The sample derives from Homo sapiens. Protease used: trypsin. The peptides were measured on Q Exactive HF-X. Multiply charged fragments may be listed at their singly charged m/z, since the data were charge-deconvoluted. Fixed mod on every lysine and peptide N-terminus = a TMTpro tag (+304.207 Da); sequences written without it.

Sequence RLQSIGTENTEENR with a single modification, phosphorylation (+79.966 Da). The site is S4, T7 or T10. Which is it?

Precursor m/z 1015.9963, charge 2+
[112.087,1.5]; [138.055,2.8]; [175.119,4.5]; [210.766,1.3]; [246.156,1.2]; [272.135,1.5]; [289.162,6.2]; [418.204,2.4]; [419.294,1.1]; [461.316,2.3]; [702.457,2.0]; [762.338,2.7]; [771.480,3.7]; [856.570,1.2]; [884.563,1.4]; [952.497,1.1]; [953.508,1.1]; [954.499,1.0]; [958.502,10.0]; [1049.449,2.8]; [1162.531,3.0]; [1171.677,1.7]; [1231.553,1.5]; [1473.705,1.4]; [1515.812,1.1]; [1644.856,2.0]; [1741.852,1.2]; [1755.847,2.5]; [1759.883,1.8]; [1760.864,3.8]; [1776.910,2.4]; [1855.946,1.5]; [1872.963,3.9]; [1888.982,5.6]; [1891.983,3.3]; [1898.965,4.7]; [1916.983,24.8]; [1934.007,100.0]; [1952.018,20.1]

The ion evidence from y9 at 1049.449 and y10 at 1162.531 matches a modified S4 and not a modification on T7. Ion evidence (y6 at 762.338, y9 at 1049.449 and y10 at 1162.531) fits S4, not T10. Result: site S4, RLQS[Phospho]IGTENTEENR.

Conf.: very high
Annotation:
immonium R-NH3 112.087
y1 175.119
y2-NH3 272.135
y2 289.162
y3 418.204
b1 461.316
b3 702.457
y6 762.338
b4-H3PO4 771.480
b5-H3PO4 884.563
y9 1049.449
y10 1162.531
b8-H3PO4 1171.677
y11-H3PO4 1231.553
b11-H3PO4 1515.812
b12-H3PO4 1644.856